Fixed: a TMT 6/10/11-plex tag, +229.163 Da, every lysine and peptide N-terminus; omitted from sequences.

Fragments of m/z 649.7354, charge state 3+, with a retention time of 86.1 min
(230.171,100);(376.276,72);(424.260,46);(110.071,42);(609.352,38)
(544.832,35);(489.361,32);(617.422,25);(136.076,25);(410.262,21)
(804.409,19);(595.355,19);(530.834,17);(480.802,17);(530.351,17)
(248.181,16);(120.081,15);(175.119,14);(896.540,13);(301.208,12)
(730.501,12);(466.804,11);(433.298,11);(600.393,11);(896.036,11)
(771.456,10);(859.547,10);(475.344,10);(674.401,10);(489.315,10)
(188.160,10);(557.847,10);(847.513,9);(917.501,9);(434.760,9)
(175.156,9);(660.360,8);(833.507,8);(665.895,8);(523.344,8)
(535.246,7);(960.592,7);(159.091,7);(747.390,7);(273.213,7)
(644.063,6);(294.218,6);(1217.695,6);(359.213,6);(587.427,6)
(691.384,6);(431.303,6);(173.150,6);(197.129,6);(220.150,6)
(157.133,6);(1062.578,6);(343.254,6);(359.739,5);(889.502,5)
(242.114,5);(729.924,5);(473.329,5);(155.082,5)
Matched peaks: 376.276 [y1], 489.361 [y2], 617.422 [y3], 730.501 [y4], 859.547 [y5], 587.427 [b1], 294.218 [b1^2], 359.739 [b2^2], 847.513 [b3], 424.260 [b3^2], 960.592 [b4], 480.802 [b4^2], 544.832 [b5^2], 1217.695 [b6], 609.352 [b6^2], 665.895 [b7^2], 729.924 [b8^2], 600.393 [y3-NH3], 644.063 [precursor-NH3^3], 230.171 [tag ion]
Interpretation: KMEIQEIQLK
ID confidence: probable, 85%
Alternatives: KMELQEIQLK - unlikely, 10%
Precursor error: +0.0 ppm
Bond coverage: 9 of 9
Observed mass: 1946.184 Da
Order not fixed by the main ion series: none

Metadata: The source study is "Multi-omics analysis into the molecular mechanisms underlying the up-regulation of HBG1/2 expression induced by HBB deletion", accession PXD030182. The biological source of the sample is Homo sapiens. Experimental condition: strain: HUDEP2; material: cells; mixed conditions: wild type and HBB knockout. The sample was digested using trypsin. Acquired on LTQ Orbitrap with HCD.